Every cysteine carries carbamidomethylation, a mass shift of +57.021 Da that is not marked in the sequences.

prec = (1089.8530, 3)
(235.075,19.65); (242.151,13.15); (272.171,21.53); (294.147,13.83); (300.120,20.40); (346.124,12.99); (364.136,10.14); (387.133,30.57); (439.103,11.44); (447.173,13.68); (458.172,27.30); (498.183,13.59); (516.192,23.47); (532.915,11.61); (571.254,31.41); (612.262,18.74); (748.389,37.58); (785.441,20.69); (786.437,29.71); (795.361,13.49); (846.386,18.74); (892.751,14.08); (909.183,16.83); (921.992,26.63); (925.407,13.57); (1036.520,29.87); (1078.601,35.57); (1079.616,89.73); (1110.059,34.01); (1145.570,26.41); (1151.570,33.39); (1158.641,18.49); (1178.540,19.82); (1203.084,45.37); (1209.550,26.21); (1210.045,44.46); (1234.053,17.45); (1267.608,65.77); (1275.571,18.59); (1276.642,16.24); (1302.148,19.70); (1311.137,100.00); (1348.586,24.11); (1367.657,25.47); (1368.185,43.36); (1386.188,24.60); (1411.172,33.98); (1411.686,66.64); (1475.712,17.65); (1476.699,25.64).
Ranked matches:
  STEESLSEDAFTESELSPIREELLSSEPR, 90%
Molecular formula: C137H219N35O57; Calculated monoisotopic mass: 3266.5314 Da; Matched intensity: 39%; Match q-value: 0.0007; Protein match: Oxidation resistance protein 1 (Oxr1, Q4KMM3); Protein positions: 330-358; Organism: Mus musculus; Neutral mass: 3266.537 Da
Interpreted peaks: y2 (272.171); b3-H2O (300.120); int. EES (346.124); b4 (447.173); b5-H2O (516.192); y13-NH3++ (748.389); y18++ (1036.520); y19++ (1110.059); y20++ (1145.570); y21++ (1203.084); b22++ (1234.053); y22++ (1267.608); y23-H2O++ (1302.148); y23++ (1311.137); y24++ (1367.657); y25++ (1411.172); y26++ (1475.712)

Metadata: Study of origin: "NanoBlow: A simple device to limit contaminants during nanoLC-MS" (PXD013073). The specimen is from Mus musculus. The sample: material: brain tryptic digest; dose: 100 ng peptide injected. Enzyme used for proteolysis: trypsin. Run on Q Exactive, fragmented with HCD.